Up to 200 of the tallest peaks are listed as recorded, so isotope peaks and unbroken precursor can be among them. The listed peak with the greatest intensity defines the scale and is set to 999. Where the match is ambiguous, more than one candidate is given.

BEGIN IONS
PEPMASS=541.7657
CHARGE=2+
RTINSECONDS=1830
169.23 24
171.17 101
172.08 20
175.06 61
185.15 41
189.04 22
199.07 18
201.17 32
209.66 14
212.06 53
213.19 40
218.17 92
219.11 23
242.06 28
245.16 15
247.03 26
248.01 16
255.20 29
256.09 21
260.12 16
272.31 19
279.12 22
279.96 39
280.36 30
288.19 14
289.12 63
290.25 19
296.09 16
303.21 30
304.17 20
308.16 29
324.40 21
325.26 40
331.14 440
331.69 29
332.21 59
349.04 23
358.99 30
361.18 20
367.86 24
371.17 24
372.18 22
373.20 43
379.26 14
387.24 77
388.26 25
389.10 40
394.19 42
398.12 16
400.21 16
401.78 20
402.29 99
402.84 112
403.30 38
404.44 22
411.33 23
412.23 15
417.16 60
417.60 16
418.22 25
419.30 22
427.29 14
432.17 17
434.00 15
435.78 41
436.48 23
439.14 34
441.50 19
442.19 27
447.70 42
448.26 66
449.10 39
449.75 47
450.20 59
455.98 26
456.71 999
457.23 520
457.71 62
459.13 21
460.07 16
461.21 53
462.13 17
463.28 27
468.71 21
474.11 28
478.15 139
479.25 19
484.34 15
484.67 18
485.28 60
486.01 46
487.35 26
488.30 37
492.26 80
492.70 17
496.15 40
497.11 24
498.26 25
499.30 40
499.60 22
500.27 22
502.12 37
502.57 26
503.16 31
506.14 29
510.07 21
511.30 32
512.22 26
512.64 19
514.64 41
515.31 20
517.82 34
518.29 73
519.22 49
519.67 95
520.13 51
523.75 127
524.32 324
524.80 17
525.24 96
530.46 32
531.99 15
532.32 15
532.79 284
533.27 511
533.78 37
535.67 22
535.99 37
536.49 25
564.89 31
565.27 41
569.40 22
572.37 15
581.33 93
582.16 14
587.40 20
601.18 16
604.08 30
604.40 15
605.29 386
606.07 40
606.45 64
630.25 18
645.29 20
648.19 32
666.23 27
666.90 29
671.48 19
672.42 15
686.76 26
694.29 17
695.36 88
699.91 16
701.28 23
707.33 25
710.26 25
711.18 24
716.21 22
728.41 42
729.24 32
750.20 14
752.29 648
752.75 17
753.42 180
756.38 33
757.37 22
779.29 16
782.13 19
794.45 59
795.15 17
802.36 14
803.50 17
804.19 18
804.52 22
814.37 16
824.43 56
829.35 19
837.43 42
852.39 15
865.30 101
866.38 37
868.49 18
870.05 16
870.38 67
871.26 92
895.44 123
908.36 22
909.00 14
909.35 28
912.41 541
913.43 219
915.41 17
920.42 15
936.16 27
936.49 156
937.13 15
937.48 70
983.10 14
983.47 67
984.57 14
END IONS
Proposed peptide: VAC(cam)FSTQAAK, 99%
Modified residues: carbamidomethylation on C3; Precursor mass error: -5.3 ppm; Share of listed intensity explained: 40%; Cleavages seen: 9 of 9; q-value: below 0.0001; Measured neutral mass: 1081.517 Da; Order taken from the database: none
Peak assignments:
- 456.71: y8++
- 752.29: y7+
- 912.41: y8+
- 331.14: b3+
- 605.29: y6+
- 532.79: prec-H2O++
- 913.43: y8+ 13C
- 936.49: b9+
- 478.15: b4+
- 895.44: y8-NH3+
- 171.17: b2+
- 865.30: b8+
- 218.17: y2+
- 518.29: y5+
- 983.47: y9+
- 289.12: y3+
- 417.16: y4+
- 565.27: b5+
- 866.38: b8+ 13C
- 666.23: b6+
- 479.25: b4+ 13C
- 984.57: y9+ 13C

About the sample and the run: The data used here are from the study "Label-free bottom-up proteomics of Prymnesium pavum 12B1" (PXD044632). The origin of the sample is Prymnesium parvum. The sample: strain: 12B1; material: lyophilized cell pellet; extract: tryptic peptides (urea/SDS lysate). The protease used was trypsin. Measured on Orbitrap Fusion (CID). Fragments were measured at unit resolution, so match them within 0.5 m/z.